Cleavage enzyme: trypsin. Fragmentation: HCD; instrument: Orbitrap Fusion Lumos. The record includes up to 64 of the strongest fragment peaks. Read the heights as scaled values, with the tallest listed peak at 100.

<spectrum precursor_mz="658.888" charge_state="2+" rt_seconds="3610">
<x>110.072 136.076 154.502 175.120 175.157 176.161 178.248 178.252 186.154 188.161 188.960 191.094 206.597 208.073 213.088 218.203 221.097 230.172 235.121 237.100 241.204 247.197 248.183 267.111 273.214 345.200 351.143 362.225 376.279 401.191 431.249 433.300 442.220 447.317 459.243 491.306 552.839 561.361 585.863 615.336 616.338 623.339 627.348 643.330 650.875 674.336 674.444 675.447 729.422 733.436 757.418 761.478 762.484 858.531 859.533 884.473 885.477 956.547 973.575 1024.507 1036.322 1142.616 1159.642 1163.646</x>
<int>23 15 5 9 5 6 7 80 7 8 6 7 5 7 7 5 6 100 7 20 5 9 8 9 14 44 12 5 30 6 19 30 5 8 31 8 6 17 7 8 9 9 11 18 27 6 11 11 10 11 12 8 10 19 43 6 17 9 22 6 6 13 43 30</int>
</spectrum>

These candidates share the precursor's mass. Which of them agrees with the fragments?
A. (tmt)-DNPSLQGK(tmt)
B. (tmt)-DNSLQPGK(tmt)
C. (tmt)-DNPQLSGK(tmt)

The peptide is (tmt)-DNPSLQGK(tmt) (A). Count the b and y ions that match: 10 for A, 6 for B and 7 for C.

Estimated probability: 0.99
Annotated peaks:
- 376.279: y1
- 433.300: y2
- 561.361: y3
- 674.444: y4
- 761.478: y5
- 858.531: y6
- 345.200: b1
- 459.243: b2
- 643.330: b4
- 884.473: b6
- 442.220: b2-NH3
- 431.249: a2
- 615.336: a4
- 230.172: cleaved tag